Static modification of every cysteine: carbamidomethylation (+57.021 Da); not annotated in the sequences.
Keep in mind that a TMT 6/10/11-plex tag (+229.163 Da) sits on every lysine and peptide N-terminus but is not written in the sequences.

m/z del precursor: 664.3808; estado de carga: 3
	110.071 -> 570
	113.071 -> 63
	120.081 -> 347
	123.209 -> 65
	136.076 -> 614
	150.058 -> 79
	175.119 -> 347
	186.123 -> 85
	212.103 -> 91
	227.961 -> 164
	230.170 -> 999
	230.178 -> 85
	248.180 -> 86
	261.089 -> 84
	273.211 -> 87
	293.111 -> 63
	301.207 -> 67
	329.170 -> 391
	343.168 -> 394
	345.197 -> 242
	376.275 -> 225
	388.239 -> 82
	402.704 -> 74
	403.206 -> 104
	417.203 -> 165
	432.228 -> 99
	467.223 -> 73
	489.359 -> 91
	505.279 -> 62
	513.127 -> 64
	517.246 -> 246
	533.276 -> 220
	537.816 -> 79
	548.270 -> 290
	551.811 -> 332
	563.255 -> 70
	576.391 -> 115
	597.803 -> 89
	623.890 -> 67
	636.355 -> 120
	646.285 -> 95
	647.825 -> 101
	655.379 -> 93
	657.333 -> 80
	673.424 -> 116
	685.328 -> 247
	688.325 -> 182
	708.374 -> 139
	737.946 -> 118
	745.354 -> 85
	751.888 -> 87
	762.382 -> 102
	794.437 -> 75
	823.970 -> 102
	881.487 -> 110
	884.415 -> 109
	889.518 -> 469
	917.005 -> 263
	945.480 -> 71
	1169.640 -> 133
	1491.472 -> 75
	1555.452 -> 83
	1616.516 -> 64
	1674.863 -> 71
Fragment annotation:
- 376.275: y1 +K
- 489.359: y2 +I
- 576.391: y3 +S
- 889.518: y6 +PSE
- 623.890: y7++ +K
- 673.424: y8++ +V
- 737.946: y9++ +E
- 823.970: y11++ +GD
- 345.197: b1 +D
- 517.246: b3 +GD
- 646.285: b4 +E
- 745.354: b5 +V
- 551.811: b6++ +K
- 708.374: b9++ +PSE
- 751.888: b10++ +S
- 230.170: tag ion
Peptide matches: {"DGDEVKPSESIK": "very high, 99%"}
Precursor mass error: +0.7 ppm
Intensity explained: 33%
Cleavages seen: 8 of 11
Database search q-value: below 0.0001
Protein's organism: Drosophila melanogaster
Observed mass: 1990.121 Da
Order not shown by the fragments: G2-D3, P7-E9

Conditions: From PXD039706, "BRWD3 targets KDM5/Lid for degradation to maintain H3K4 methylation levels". The sample under study is from Drosophila melanogaster. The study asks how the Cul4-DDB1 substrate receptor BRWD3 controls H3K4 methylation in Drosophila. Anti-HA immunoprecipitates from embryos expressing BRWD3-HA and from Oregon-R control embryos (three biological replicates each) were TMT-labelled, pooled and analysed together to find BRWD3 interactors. Sample details: material: embryos; time: 18-24 h after egg laying; extract: anti-HA immunoprecipitation; mixed conditions: BRWD3-HA IP and Oregon-R control IP, 3 replicates each. Enzyme used for proteolysis: trypsin. For these measurements the instrument was Orbitrap Fusion and fragmentation was done by HCD.